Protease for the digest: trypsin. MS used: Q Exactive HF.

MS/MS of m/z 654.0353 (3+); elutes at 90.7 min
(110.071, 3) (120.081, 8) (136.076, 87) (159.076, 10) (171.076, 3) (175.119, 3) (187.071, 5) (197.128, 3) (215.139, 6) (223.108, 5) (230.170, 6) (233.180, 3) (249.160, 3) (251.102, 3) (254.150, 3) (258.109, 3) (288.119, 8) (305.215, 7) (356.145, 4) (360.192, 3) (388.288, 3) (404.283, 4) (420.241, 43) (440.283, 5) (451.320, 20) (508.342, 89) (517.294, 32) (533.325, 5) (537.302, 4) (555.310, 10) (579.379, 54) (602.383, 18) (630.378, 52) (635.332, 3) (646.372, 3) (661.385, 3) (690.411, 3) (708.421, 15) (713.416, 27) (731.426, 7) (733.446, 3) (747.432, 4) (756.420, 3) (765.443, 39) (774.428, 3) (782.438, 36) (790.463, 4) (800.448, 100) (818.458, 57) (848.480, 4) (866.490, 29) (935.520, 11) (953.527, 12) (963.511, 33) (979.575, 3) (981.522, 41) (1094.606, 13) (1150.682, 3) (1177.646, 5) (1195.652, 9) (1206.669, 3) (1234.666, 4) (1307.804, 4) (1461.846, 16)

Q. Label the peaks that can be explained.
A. {"y1 +K(+304.21)": 451.320, "y2 +G": 508.342, "y3 +A": 579.379, "y4 +E": 708.421, "y5 +G": 765.443, "y6 +T": 866.490, "y7 +L": 979.575, "b1 +(+304.21)-D": 420.241, "b2 +P": 517.294, "b3 +I": 630.378, "b4 +T": 731.426, "b5 +S": 818.458, "b6 +Y": 981.522, "b7 +L": 1094.606, "b8 +T": 1195.652, "y4-H2O": 690.411, "y5-H2O": 747.432, "y6-H2O": 848.480, "b4-H2O": 713.416, "b5-H2O": 800.448, "b6-H2O": 963.511, "b8-H2O": 1177.646, "b9-H2O": 1234.666, "a3": 602.383, "a5": 790.463, "a6": 953.527, "internal-TG": 159.076, "internal-GE": 187.071, "internal-IT-H2O": 197.128, "internal-IT": 215.139, "internal-SY-CO": 223.108, "internal-SY": 251.102, "internal-GEA": 258.109, "internal-TGE": 288.119, "imm(Y)": 136.076, "intact tag": 305.215}

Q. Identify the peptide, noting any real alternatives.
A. (+304.21)-DPITSYLTGEAGK(+304.21) (prob. 0.99)

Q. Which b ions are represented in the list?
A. b1, b2, b3, b4, b5, b6, b7 and b8.

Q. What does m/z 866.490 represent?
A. m/z 866.490 = y6; the last 6 residues (TGEAGK), charge 1+.